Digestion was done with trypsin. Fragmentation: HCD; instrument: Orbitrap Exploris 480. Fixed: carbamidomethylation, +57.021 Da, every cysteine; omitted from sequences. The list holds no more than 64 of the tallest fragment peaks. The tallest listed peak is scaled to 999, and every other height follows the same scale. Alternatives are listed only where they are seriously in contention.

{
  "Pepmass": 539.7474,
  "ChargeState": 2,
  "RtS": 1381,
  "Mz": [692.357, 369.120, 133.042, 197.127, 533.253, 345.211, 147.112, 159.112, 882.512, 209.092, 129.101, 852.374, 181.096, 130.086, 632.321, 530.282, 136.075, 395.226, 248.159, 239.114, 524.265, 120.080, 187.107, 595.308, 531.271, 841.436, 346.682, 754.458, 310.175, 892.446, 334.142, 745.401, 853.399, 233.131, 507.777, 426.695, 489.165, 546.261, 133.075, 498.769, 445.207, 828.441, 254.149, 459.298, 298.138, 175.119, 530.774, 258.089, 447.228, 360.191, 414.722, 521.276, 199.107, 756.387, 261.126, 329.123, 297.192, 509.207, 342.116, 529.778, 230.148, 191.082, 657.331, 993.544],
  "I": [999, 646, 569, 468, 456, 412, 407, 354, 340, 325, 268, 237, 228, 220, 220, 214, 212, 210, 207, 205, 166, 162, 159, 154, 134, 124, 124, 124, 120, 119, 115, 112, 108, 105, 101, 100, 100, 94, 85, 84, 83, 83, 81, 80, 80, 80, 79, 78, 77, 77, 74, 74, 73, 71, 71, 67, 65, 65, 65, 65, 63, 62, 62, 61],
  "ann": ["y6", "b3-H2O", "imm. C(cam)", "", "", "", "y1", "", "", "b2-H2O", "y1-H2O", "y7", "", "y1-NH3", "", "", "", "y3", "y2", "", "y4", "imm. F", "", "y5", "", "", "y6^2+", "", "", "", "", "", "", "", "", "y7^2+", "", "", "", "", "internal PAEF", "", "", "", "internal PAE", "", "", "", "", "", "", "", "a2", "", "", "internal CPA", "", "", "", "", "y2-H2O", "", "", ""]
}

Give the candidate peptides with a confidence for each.
EPCPAEFTK
Est. probability: 99%

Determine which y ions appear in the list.
y1, y2, y3, y4, y5, y6 and y7.